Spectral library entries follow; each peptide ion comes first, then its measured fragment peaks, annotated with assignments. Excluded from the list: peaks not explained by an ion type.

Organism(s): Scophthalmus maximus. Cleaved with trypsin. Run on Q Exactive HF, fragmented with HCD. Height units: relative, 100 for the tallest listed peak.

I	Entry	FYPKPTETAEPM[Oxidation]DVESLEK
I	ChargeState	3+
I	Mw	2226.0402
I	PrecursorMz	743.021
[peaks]
120.081	18 [F immonium]
129.102	10 [y1-H2O]
130.087	3 [y1-NH3]
136.075	22 [Y immonium]
147.113	7 [y1]
226.155	15 [internal PK]
245.095	5 [internal PM[Oxidation]]
258.147	3 [y2-H2O]
276.158	4 [y2]
283.144	50 [a2]
311.139	17 [b2]
360.125	3 [internal PM[Oxidation]D]
476.274	7 [y4]
500.251	14 [y9-CH4SO++]
509.264	4 [b9-H2O++]
532.252	100 [y9++]
553.302	4 [internal PKPTE]
588.237	3 [internal PM[Oxidation]DVE]
605.317	8 [y5]
629.277	6 [internal PTETAE]
654.343	9 [internal PKPTET]
704.381	6 [y6]
819.408	13 [y7]
846.392	5 [y15++]
863.441	4 [b7]
946.479	3 [b8-H2O]
949.967	4 [y17-H2O++]
958.965	7 [y17++]
964.485	5 [b8]
966.443	8 [y8]
967.464	4 [b17-H2O++]
999.500	21 [y9-CH4SO]
1017.508	3 [b9-H2O]
1035.516	11 [b9]
1063.499	48 [y9]
1164.560	21 [b10]
1174.537	3 [y10-H2O]
1192.555	4 [y10]
1691.800	3 [y15]
Reliability: 0.99

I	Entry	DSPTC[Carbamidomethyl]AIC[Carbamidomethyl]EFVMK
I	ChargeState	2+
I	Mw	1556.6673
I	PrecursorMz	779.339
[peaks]
120.081	56 [F immonium]
129.102	21 [y1-H2O]
130.086	20 [y1-NH3]
147.113	43 [y1]
175.071	23 [a2]
278.154	22 [y2]
377.222	10 [y3]
430.175	13 [internal PTC[Carbamidomethyl]A]
524.295	13 [y4]
653.336	9 [y5]
669.308	12 [y11-H2O++]
678.312	100 [y11++]
813.362	46 [y6]
926.448	36 [y7]
997.488	45 [y8]
1157.518	53 [y9]
1258.566	29 [y10]
1355.605	11 [y11]
Reliability: 0.99

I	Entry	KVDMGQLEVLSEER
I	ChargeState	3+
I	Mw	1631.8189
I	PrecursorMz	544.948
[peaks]
175.119	22 [y1]
183.114	5 [internal LS-H2O]
185.165	8 [internal VL-CO]
201.123	15 [internal LS]
213.159	6 [internal VL]
215.140	8 [internal LE-CO]
243.135	15 [internal LE]
304.162	28 [y2]
317.165	7 [y5++]
330.164	5 [b6++]
343.199	8 [b3]
433.204	15 [y3]
451.223	5 [b8++]
502.226	5 [y4-H2O]
520.237	98 [y4]
531.260	5 [b5]
633.320	100 [y5]
642.292	11 [b6-NH3]
659.317	58 [b6]
732.389	69 [y6]
772.403	33 [b7]
843.424	10 [y7-H2O]
861.425	27 [y7]
883.431	5 [b8-H2O]
901.444	50 [b8]
974.525	7 [y8]
1000.519	21 [b9]
Reliability: 0.99

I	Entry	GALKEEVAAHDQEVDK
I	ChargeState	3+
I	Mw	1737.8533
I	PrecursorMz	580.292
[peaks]
110.071	61 [H immonium]
129.066	11 [b2]
129.102	100 [y1-H2O]
130.086	23 [y1-NH3]
147.113	45 [y1]
242.152	8 [b3]
242.186	18 [internal LK]
262.140	32 [y2]
361.207	10 [y3]
435.700	31 [y7++]
471.218	11 [y8++]
499.912	18 [y13+++]
506.739	11 [y9++]
556.271	11 [y10++]
561.284	29 [b11++]
574.282	8 [parent-H2O+++]
574.626	8 [parent-NH3+++]
618.308	12 [y5]
620.794	15 [y11++]
625.312	10 [b12++]
628.335	18 [b6]
676.310	28 [y12-H2O++]
685.316	54 [y12++]
689.835	27 [b13++]
727.406	17 [b7]
733.336	38 [y6]
739.367	9 [b14++]
749.366	44 [y13++]
796.887	25 [b15++]
798.433	11 [b8]
805.910	18 [y14++]
869.480	20 [b9]
870.390	22 [y7]
941.429	21 [y8]
1012.468	14 [y9]
Reliability: 0.99